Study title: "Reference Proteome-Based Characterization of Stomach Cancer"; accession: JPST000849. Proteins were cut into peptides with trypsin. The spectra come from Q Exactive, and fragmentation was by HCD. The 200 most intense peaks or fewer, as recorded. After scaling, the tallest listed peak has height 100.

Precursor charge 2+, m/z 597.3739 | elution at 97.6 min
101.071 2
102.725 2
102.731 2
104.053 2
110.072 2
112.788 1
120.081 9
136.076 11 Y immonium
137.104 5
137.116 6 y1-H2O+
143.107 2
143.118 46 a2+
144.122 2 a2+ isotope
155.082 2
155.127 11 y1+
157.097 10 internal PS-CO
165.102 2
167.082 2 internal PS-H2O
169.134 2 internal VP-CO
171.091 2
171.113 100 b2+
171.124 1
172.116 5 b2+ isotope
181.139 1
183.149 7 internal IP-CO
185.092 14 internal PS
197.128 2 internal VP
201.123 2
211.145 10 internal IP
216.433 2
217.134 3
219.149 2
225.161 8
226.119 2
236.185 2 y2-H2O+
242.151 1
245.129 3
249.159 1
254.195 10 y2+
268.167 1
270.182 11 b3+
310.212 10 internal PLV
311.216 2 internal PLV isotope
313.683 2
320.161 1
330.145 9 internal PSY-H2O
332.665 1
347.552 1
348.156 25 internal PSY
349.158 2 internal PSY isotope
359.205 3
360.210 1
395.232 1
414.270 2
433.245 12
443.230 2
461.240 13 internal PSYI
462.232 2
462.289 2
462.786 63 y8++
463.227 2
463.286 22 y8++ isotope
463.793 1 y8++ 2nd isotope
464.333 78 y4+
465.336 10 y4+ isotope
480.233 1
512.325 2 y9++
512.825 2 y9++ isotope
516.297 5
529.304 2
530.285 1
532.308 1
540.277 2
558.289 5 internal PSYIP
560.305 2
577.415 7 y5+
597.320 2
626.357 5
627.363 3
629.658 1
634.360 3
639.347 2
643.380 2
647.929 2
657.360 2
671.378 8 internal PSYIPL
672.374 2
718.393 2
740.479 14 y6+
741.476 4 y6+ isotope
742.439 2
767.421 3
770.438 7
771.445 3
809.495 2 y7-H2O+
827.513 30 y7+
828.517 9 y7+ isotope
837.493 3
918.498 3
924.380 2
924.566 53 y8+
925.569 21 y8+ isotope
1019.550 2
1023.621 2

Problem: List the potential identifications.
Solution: AVVPSYIPLVK[+8.0142] (0.99)

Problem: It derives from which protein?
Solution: Oxygen-dependent coproporphyrinogen-III oxidase, mitochondrial (CPOX, P36551), residues 360 to 370.

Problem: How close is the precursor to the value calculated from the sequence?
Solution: Calculated m/z: 597.3728; error: +1.8 ppm.